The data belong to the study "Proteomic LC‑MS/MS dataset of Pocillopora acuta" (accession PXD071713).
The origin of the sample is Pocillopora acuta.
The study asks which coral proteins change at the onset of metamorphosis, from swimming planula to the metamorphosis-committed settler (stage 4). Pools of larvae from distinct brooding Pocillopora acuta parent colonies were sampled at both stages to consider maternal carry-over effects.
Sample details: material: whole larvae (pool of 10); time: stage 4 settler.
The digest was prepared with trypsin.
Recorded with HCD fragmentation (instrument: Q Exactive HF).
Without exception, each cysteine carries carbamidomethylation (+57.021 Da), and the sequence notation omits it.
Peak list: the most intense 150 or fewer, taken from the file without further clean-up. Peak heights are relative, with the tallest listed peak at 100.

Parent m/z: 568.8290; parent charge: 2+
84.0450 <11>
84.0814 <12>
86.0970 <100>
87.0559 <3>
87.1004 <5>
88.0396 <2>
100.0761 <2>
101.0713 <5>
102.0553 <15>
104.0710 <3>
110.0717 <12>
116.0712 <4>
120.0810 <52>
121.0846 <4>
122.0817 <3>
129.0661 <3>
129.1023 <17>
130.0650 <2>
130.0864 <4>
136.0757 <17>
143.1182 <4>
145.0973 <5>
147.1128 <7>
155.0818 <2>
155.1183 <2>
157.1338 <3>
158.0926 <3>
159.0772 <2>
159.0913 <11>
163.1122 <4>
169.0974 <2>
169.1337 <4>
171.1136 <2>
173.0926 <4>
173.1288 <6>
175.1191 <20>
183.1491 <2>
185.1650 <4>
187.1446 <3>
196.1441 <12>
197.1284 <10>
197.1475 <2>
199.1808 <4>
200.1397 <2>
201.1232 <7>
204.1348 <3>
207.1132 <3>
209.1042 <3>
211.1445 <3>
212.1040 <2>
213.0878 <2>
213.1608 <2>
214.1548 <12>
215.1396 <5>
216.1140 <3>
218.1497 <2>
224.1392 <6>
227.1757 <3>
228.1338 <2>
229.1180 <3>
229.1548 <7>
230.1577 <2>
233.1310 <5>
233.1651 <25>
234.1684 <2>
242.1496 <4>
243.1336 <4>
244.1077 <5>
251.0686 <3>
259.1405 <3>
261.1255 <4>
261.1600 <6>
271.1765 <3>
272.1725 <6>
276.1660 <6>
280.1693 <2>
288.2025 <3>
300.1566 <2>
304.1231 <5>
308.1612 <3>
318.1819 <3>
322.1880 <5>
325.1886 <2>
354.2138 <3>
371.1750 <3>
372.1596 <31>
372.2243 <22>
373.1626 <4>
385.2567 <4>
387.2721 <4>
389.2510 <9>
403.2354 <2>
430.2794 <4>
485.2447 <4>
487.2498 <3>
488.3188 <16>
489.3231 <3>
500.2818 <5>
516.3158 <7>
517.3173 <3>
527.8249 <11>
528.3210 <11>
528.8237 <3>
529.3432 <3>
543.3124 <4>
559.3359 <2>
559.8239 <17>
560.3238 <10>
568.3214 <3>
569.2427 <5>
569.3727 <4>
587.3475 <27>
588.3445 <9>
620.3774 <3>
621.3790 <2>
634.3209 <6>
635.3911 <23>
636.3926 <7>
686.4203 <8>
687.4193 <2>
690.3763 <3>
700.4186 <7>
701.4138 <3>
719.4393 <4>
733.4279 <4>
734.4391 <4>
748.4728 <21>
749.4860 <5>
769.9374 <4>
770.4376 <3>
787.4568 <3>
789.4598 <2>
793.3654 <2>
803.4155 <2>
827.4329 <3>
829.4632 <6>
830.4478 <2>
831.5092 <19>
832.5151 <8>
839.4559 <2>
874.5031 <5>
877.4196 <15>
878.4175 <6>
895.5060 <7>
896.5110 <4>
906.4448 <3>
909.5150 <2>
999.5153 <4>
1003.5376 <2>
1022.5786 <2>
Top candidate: QIM[Oxidation]LFVLTR
Estimated confidence: 99%
Lower-ranked matches: none
Error: +1.0 ppm | Matched intensity: 50% | Residues whose order the peaks leave open: Q1-I2
Fragment annotation: 86.0970 [L/I immonium] | 120.0810 [F immonium] | 372.1596 [b3-NH3] | 233.1651 [internal-LF-CO] | 635.3911 [y5] | 372.2243 [y3-NH3] | 748.4728 [y6] | 175.1191 [y1] | 831.5092 [y7-CH4SO] | 559.8239 [precursor-H2O(2+)] | 488.3188 [y4] | 214.1548 [a2] | 84.0450 [Q-NH3 immonium] | 197.1284 [internal-LT-H2O] | 560.3238 [precursor-H2O(2+) 13C] | 389.2510 [y3] | 832.5151 [y7-CH4SO 13C] | 895.5060 [y7] | 636.3926 [y5 13C] | 224.1392 [b2-H2O] | 261.1600 [internal-LF] | 276.1660 [y2] | 233.1310 [internal-IM[Oxidation]-CO] | 101.0713 [a1] | 215.1396 [internal-LT] | 87.1004 [L/I immonium 13C] | 121.0846 [F immonium 13C] | 485.2447 [b4-NH3] | 373.1626 [b3-NH3 13C] | 896.5110 [y7 13C] | 261.1255 [internal-IM[Oxidation]] | 185.1650 [internal-VL-CO] | 242.1496 [b2] | 158.0926 [y1-NH3] | 187.1446 [internal-LT-CO] | 371.1750 [b3-H2O] | 259.1405 [y2-NH3] | 489.3231 [y4 13C] | 213.1608 [internal-VL] | 234.1684 [internal-LF-CO 13C] | 325.1886 [b3-CH4SO]